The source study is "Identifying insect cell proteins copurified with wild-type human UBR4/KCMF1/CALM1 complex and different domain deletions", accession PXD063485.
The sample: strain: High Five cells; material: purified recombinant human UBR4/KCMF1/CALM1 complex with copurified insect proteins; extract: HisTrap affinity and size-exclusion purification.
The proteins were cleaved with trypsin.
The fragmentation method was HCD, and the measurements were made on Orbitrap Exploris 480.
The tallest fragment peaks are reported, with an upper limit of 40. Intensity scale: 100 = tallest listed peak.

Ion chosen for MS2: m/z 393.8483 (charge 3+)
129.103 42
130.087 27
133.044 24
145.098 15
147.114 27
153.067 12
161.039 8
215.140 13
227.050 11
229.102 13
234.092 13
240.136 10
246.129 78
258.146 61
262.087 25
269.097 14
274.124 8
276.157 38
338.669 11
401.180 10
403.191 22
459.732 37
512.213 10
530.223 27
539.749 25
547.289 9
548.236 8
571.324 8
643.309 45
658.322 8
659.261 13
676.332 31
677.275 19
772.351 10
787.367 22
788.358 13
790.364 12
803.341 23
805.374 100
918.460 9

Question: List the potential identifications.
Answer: TC(cam)IEERDEK
Reliability: 99%

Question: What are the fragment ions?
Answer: y(6) (805.374), internal C(cam)I-28 (246.129), y(2)-18 (258.146), y(1)-18 (129.103), y(2) (276.157), y(7)^2 (459.732), y(5) (676.332), internal EERD (530.223), y(1) (147.114), y(1)-17 (130.087), b(2) (262.087), y(8)^2 (539.749), immonium C(cam) (133.044), y(6)-18 (787.367), y(6)^2 (403.191), a(2) (234.092), y(5)^2 (338.669), internal ERD (401.180), y(7) (918.460), y(4) (547.289), internal C(cam)I (274.124), y(5)-18 (658.322)

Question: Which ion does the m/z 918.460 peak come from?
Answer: That's y(7) at m/z 918.460, in other words the last 7 residues (IEERDEK), charge 1+.

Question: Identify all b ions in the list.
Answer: b2.

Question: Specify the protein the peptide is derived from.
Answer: Kinesin-like protein KIF20B isoform X1 (LOC113499871, A0A7E5W7P1), residues 605 to 613.